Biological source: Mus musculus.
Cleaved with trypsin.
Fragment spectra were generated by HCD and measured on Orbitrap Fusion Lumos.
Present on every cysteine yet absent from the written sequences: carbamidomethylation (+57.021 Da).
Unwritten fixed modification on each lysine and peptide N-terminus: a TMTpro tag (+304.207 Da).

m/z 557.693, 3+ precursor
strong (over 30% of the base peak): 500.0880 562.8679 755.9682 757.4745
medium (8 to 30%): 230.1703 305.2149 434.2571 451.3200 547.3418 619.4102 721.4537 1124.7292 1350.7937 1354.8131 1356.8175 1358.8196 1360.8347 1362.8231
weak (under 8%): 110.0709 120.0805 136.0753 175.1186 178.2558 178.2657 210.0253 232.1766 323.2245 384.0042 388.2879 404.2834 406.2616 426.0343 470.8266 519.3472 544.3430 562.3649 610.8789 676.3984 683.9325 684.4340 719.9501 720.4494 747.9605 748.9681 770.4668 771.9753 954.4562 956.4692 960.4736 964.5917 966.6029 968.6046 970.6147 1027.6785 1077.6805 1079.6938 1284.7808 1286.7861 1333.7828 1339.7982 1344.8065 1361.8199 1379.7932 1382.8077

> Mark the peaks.
451.3200 = y1, 470.8266 = y3^2+, 1027.6785 = y4, 1124.7292 = y5, 562.8679 = y5^2+, 619.4102 = y6^2+, 434.2571 = b1, 547.3418 = b2, 610.8789 = b6^2+, 406.2616 = a1, 519.3472 = a2, 305.2149 = intact tag

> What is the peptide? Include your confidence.
ELPSGKK (prob. 99%)

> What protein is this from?
Peroxiredoxin-6 (Prdx6, O08709), residues 210 to 216.